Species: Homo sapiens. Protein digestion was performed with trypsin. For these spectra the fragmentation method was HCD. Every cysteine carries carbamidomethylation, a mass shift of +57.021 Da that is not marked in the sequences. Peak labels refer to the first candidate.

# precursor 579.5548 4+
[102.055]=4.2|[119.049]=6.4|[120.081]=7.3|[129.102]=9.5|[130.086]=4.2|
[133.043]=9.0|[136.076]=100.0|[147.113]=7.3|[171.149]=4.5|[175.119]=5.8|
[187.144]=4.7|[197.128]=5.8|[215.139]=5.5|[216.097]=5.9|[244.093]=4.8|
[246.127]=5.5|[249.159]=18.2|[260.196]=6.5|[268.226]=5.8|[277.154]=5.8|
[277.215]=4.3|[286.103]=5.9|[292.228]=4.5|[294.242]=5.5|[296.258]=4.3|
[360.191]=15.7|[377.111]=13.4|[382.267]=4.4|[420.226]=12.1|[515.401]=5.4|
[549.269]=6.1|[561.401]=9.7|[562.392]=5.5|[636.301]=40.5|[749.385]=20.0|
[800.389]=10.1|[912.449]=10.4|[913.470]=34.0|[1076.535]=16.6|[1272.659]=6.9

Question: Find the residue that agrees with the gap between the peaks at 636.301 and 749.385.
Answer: The interval measures 113.084 and matches leucine or isoleucine (L/I), residue mass 113.084.

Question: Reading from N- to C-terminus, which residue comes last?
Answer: Lysine [K].

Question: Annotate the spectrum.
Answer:
m/z 136.08: imm. Y
m/z 636.30: y5
m/z 913.47: b8
m/z 749.39: y6
m/z 249.16: int. IY-CO
m/z 1076.54: b9
m/z 377.11: int. SEC
m/z 420.23: y3
m/z 912.45: y7
m/z 800.39: b7
m/z 129.10: y1-H2O
m/z 133.04: imm. C(cam)
m/z 147.11: y1
m/z 1272.66: b11-H2O
m/z 260.20: y2
m/z 549.27: y4
m/z 216.10: a2
m/z 197.13: int. TL-H2O
m/z 277.15: int. IY
m/z 215.14: int. TL
m/z 244.09: b2
m/z 187.14: int. TL-CO
m/z 102.06: imm. E
m/z 130.09: y1-NH3

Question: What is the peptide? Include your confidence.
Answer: NEADRTLIYITLYISECLK
Confidence: 99%

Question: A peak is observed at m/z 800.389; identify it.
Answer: m/z 800.389 is assigned as b7, that is, the first 7 residues (NEADRTL), charge 1+.

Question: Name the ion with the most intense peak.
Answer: Assignment for m/z 136.076: imm. Y, i.e. the immonium ion of tyrosine.